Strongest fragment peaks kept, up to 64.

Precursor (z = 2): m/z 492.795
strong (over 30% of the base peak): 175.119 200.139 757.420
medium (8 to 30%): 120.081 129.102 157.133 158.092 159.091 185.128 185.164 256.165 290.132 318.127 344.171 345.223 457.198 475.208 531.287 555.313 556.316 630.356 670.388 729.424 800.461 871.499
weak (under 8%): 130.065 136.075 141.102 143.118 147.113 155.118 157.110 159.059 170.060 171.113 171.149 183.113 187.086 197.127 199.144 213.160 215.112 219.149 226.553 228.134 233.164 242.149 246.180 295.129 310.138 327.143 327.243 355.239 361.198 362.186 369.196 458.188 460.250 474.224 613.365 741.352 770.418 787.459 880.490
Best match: IAAVVADVAR
Confidence in the match: 0.99
Molecular formula: C43H77N13O13
Calculated mass: 983.5764 Da
Share of listed intensity explained: 40%
Bonds covered: 8 of 9
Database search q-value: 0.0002
Taxon: Fervidobacterium pennivorans
Measured neutral mass: 983.575 Da
Ion assignments: y1 at 175.12, y3 at 345.22, y4 at 460.25, y5 at 531.29, y6 at 630.36, y7 at 729.42, y8 at 800.46, y9 at 871.50, b2 at 185.13, b3 at 256.17, y1-H2O at 157.11, y1-NH3 at 158.09, a2 at 157.13, int. AAV at 242.15

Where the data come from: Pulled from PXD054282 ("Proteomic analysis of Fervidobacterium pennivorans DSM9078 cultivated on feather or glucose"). Organism of origin: Fervidobacterium pennivorans DSM 9078. Sample details: strain: DSM 9078; genome: CP003260. Protease: trypsin. Acquisition was done on Orbitrap Exploris 480.